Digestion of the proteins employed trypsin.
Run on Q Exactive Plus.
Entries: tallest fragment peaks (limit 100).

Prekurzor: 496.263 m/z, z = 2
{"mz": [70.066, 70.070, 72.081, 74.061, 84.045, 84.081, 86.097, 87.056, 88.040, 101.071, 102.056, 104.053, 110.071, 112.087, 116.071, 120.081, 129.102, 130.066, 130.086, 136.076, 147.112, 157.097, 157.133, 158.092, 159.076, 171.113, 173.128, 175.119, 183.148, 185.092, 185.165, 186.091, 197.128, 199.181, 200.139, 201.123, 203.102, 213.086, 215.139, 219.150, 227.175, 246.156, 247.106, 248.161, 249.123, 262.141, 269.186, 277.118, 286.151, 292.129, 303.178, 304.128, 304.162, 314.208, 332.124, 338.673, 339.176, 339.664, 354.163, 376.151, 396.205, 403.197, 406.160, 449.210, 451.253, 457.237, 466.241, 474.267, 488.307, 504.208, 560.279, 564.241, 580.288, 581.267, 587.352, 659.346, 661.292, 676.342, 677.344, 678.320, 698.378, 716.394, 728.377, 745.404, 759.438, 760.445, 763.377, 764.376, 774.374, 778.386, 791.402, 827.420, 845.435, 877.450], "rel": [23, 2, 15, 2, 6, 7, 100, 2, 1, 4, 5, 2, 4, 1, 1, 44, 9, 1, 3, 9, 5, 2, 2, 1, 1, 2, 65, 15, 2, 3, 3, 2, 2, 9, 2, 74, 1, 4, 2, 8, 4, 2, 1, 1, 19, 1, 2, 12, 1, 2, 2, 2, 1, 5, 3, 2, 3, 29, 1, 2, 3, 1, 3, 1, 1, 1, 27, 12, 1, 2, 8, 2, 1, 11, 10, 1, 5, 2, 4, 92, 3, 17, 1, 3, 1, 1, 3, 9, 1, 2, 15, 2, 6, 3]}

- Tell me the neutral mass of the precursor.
  Taking the proton mass 1.00728 off the m/z and then multiplying by 2 gives 990.511 Da.

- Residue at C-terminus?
  Arginine, written R.

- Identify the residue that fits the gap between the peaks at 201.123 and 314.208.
  Delta = 113.085; match: leucine or isoleucine (L/I) (residue mass 113.084).

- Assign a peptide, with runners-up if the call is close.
  1. SLLPDYQR, probability 99%

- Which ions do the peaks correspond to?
    86.097 imm. L/I
  678.320 y5
  201.123 b2
  173.128 a2
  339.664 y5^2
  466.241 y3
  70.066 imm. P
  791.402 y6
  175.119 y1
  581.267 y4
  199.181 int. LL-28
  136.076 imm. Y
  84.045 imm. Q-17
  314.208 b3
  661.292 y5-17
  213.086 int. PD
  227.175 int. LL
  101.071 imm. Q
  396.205 y6^2
  185.092 int. PD-28
  292.129 int. YQ
  504.208 int. PDYQ
  564.241 y4-17
  376.151 int. PDY
  303.178 y2
  112.087 imm. R-17
  286.151 y2-17
  774.374 y6-17
  158.092 y1-17
  88.040 imm. D
  449.210 y3-17

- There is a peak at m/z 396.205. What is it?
  The peak at m/z 396.205 belongs to y6^2, i.e. the last 6 residues (LPDYQR), charge 2+.

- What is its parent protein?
  Kinase family with ARM repeat domain-containing protein (CTEXP, F4II29), residues 255 to 262; number of other genes with the same peptide: 2.

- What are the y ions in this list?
  y1, y2, y3, y4, y5 and y6.